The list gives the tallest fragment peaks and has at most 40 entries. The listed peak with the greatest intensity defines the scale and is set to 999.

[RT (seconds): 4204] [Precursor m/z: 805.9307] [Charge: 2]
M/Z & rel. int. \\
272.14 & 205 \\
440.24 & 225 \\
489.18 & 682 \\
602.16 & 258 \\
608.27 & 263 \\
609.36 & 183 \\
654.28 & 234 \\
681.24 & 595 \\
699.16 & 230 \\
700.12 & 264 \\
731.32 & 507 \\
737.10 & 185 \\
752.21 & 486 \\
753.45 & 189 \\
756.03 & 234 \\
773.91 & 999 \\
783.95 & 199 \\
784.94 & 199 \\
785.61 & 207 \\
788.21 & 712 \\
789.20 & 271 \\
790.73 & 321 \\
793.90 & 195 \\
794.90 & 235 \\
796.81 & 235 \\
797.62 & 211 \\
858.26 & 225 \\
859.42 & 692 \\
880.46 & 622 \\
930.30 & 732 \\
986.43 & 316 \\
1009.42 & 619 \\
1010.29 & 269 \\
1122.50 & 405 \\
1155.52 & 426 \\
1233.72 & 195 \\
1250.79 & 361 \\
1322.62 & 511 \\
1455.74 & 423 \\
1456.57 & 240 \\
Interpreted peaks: 272.14 y2 +PR; 681.24 y6; 752.21 y7 +A; 880.46 y9 +GA; 1009.42 y10 +E; 1122.50 y11 +I; 1250.79 y12 +Q; 489.18 b2 +(tmt)-MQ; 602.16 b3 +I; 731.32 b4 +E; 788.21 b5 +G; 859.42 b6 +A; 930.30 b7 +A; 1155.52 b9 +PQ; 1322.62 b11-NH3; 796.81 precursor-H2O^2; 789.20 b5 M+1; 1010.29 y10 M+1
Leading candidate: (tmt)-MQIEGAAPQPSPR (99%)
Formula: C66[13C]4H116N19[15N]O21S | Monoisotopic mass: 1609.8449 Da | Bond coverage: 9 of 12 | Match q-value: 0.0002 | Protein match: Peptidyl-prolyl cis-trans isomerase CYP57 (PAPYR_8161, A0ABQ8UCT5) | Location: 904-916 | Protein's organism: Paratrimastix pyriformis | Measured neutral mass: 1609.847 Da

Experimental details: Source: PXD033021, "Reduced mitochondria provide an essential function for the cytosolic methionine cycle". organism=Paratrimastix pyriformis. Conditions of this sample: material: cells; tmt channels: differential centrifugation subcellular fractions (LOPIT). Peptides were produced with trypsin as the protease. MS/MS on Orbitrap Fusion, fragmentation by CID. Expect fragment mass errors of up to 0.5 m/z.